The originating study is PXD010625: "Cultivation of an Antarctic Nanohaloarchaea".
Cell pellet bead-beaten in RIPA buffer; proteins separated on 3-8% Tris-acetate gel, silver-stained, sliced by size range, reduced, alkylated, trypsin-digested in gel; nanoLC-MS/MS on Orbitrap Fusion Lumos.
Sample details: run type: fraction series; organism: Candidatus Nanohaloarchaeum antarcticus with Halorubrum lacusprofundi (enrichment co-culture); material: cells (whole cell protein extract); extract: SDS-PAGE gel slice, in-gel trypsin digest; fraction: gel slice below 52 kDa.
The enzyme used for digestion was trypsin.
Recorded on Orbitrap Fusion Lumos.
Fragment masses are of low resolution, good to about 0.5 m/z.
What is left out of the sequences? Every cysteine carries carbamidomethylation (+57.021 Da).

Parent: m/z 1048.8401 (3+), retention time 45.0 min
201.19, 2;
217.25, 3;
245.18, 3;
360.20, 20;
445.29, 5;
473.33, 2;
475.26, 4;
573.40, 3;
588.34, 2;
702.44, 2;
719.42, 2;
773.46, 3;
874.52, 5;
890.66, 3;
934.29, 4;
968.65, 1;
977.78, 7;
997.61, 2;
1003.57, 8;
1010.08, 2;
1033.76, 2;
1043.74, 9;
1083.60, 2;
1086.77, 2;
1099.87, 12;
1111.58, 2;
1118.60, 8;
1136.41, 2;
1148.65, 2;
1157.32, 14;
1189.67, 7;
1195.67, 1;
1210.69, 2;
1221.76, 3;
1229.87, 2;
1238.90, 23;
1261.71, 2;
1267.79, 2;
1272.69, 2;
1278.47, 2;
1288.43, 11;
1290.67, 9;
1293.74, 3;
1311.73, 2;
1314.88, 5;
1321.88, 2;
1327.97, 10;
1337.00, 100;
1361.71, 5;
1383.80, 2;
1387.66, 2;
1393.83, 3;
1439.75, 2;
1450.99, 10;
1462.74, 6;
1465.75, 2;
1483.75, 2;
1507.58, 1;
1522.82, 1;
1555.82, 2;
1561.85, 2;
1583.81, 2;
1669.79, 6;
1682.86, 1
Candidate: no confident match
Observed mass: 3143.498 Da